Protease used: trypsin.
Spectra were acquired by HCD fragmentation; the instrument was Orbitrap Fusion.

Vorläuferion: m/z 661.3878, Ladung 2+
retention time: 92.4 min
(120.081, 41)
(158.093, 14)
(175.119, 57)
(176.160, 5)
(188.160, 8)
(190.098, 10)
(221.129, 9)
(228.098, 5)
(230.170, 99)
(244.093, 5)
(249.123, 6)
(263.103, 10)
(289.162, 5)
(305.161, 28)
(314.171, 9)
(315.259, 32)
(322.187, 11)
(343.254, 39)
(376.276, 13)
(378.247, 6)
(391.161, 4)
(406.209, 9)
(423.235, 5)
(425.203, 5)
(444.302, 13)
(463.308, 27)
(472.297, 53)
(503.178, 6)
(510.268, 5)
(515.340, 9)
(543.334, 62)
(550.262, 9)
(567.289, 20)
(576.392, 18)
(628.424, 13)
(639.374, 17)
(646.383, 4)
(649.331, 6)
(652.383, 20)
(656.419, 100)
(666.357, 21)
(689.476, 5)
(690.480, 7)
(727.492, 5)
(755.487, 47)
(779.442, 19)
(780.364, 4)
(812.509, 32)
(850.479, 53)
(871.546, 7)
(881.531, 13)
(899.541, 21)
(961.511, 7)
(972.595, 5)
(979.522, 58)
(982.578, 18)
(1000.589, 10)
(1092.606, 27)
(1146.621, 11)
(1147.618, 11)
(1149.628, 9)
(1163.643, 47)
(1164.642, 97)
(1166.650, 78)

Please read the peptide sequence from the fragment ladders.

Precursor neutral mass is 1320.761 Da (m/z 661.3878, charge state 2+).

From the C-terminus, the y series, with water plus one proton (19.018) as its origin:
y1 175.119: +156.101 = R
y2 322.187: +147.068 = F
y3 423.235: +101.048 = T
y4 510.268: +87.033 = S
y5 567.289: +57.021 = G
y6 666.357: +99.068 = V
y7 779.442: +113.085 = L/I
y8 850.479: +71.037 = A
y9 979.522: +129.043 = E
The gap from the last y ion to the whole peptide (MH+) is 342.25, which corresponds to L/I with the terminal +229.16

b series, read from the N-terminus, beginning at a proton (1.007):
b1 343.254: +342.247 = L/I with the terminal +229.16
b2 472.297: +129.043 = E
b3 543.334: +71.037 = A
b4 656.419: +113.085 = L/I
b5 755.487: +99.068 = V
b6 812.509: +57.022 = G
b7 899.541: +87.032 = S
b8 1000.589: +101.048 = T
Subtracting water and the last b ion from MH+: 303.17 = a gap that may be F + R (this step gives no order)

The matching sequence is (tmt)-LEALVGSTFR, which has a calculated mass of 1320.760 Da. Caveat: nothing in these steps tells L from I.

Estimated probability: 99%
Fragment ions: 120.081 (F immonium), 158.093 (y1-NH3), 175.119 (y1), 221.129 (internal TF-CO), 230.170 (whole tag), 249.123 (internal TF), 305.161 (y2-NH3), 314.171 (internal EAL), 315.259 (a1), 322.187 (y2), 343.254 (b1), 406.209 (y3-NH3), 423.235 (y3), 444.302 (a2), 472.297 (b2), 510.268 (y4), 515.340 (a3), 543.334 (b3), 550.262 (y5-NH3), 567.289 (y5), 628.424 (a4), 649.331 (y6-NH3), 652.383 (precursor-H2O(2+)), 656.419 (b4), 666.357 (y6), 727.492 (a5), 755.487 (b5), 779.442 (y7), 812.509 (b6), 850.479 (y8), 871.546 (a7), 881.531 (b7-H2O), 899.541 (b7), 961.511 (y9-H2O), 972.595 (a8), 979.522 (y9), 982.578 (b8-H2O), 1000.589 (b8)